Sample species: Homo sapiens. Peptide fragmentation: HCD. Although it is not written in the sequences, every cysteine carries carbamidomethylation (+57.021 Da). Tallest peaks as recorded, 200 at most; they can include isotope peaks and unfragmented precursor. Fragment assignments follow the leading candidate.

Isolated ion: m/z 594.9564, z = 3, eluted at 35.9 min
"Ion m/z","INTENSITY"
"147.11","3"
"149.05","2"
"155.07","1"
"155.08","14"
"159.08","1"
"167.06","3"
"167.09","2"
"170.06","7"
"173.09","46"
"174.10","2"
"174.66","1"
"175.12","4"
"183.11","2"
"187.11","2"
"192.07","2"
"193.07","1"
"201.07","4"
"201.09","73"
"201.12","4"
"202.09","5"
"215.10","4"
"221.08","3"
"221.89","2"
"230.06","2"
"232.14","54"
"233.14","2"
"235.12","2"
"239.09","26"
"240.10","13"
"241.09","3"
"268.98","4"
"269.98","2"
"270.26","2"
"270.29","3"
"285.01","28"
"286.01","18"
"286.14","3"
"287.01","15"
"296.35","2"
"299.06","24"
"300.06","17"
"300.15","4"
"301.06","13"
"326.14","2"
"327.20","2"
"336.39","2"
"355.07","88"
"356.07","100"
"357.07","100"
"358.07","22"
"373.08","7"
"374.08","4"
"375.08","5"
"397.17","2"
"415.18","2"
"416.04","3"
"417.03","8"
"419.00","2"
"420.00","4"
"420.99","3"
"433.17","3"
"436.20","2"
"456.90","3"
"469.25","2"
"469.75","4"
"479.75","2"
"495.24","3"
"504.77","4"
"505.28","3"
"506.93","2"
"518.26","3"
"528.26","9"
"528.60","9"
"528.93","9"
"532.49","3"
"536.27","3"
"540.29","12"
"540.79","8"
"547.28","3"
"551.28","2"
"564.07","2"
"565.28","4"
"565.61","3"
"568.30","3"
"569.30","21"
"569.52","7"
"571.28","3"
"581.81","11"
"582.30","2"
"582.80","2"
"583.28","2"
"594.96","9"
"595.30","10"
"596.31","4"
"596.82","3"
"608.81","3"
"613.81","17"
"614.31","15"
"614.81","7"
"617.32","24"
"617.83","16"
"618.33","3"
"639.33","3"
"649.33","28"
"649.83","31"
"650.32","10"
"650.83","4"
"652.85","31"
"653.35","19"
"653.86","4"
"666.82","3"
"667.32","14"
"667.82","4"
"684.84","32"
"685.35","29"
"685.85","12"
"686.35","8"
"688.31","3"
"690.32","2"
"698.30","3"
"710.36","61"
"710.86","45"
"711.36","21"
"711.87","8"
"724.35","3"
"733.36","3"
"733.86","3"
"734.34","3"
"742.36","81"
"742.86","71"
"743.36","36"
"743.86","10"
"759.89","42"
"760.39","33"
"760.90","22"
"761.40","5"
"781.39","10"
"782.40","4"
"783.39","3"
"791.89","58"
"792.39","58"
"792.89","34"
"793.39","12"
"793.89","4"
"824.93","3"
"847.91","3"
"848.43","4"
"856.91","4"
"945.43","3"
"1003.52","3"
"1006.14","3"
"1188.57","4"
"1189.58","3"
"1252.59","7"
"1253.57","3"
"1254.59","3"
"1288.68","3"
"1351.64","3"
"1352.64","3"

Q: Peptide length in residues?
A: A total of 17 residues.

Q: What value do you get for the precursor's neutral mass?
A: With 1.00728 as the proton mass, (m/z − 1.00728) × 3 = 1781.847 Da.

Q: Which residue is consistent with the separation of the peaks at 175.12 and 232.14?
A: Measured gap 57.02 versus residue mass 57.02: a match to glycine (G).

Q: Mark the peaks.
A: 742.36 [y(14)^2], 201.09 [b(2)], 742.86 [y(14)^2 isotope], 710.36 [y(14)-CH4SO^2], 792.39 [y(15)^2 isotope], 791.89 [y(15)^2], 232.14 [y(2)], 173.09 [a(2)], 710.86 [y(14)-CH4SO^2 isotope], 759.89 [y(15)-CH4SO^2], 743.36 [y(14)^2 2nd isotope], 792.89 [y(15)^2 2nd isotope], 760.39 [y(15)-CH4SO^2 isotope], 684.84 [y(13)^2], 652.85 [y(13)-CH4SO^2], 649.83 [y(12)^2 isotope], 685.35 [y(13)^2 isotope], 649.33 [y(12)^2], 617.32 [y(12)-CH4SO^2], 760.90 [y(15)-CH4SO^2 2nd isotope], 711.36 [y(14)-CH4SO^2 2nd isotope], 653.35 [y(13)-CH4SO^2 isotope], 613.81 [y(11)^2], 617.83 [y(12)-CH4SO^2 isotope], 614.31 [y(11)^2 isotope], 793.39 [y(15)^2 3rd isotope], 540.29 [y(10)^2], 685.85 [y(13)^2 2nd isotope], 581.81 [y(11)-CH4SO^2], 650.32 [y(12)^2 2nd isotope], 595.30 [precursor^3 isotope], 743.86 [y(14)^2 3rd isotope], 781.39 [y(7)], 528.60 [y(15)^3 isotope], 528.26 [y(15)^3], 528.93 [y(15)^3 2nd isotope], 594.96 [precursor^3], 686.35 [y(13)^2 3rd isotope], 540.79 [y(10)^2 isotope], 711.87 [y(14)-CH4SO^2 3rd isotope], 614.81 [y(11)^2 2nd isotope], 202.09 [b(2) isotope], 761.40 [y(15)-CH4SO^2 3rd isotope], 504.77 [y(9)^2], 300.15 [b(3)], 653.86 [y(13)-CH4SO^2 2nd isotope], 650.83 [y(12)^2 3rd isotope], 175.12 [y(1)], 782.40 [y(7) isotope], 733.36 [y(14)-H2O^2], 1352.64 [y(13)-NH3 isotope], 733.86 [y(14)-H2O^2 isotope], 505.28 [y(9)^2 isotope], 495.24 [y(14)^3], 1351.64 [y(13)-NH3], 618.33 [y(12)-CH4SO^2 2nd isotope], 286.14 [int(VDA)], 582.30 [y(11)-CH4SO^2 isotope], 415.18 [b(4)], 174.10 [a(2) isotope], 469.25 [y(8)^2], 397.17 [b(4)-H2O], 233.14 [y(2) isotope]

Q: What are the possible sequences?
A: {"AEVDAAM[Oxidation]AARPHSIDGR": "99%"}